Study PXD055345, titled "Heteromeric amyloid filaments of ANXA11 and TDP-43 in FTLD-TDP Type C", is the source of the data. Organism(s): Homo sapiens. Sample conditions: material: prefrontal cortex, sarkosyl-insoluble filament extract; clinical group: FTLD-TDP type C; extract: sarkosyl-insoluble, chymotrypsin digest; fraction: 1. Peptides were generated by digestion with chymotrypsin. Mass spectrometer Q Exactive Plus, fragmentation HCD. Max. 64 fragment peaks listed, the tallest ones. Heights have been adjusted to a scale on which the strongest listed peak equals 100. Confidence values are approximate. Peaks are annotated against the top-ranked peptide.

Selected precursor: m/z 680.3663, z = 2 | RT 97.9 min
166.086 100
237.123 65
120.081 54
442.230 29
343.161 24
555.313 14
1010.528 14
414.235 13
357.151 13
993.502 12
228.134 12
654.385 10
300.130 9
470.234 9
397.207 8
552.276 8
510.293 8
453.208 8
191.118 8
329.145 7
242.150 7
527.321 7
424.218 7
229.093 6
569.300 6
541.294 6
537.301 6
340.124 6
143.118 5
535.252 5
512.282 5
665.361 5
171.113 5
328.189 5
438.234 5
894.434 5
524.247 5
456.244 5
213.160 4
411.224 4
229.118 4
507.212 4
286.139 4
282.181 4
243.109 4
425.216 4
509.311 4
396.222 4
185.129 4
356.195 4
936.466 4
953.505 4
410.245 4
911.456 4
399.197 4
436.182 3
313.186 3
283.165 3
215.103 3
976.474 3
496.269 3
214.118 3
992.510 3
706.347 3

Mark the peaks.
166.086,y1
237.123,y2
706.347,y7
228.134,b3
343.161,b4
442.230,b5
555.313,b6
654.385,b7
953.505,b10
1010.528,b11
424.218,b5-H2O
537.301,b6-H2O
992.510,b11-H2O
993.502,b11-NH3
414.235,a5
527.321,a6
143.118,int. GL-CO
171.113,int. GL
185.129,int. IA
213.160,int. VL
214.118,int. VN
215.103,int. DV
229.093,int. NN
229.118,int. LD
242.150,int. AGI
243.109,int. NAG
286.139,int. GLD
300.130,int. NNA
313.186,int. AGIA
328.189,int. LDV
356.195,int. NAGI
357.151,int. NNAG
399.197,int. VNNA
120.081,Imm-F

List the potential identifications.
1. GGLDVLVNNAGIAF, probability 0.99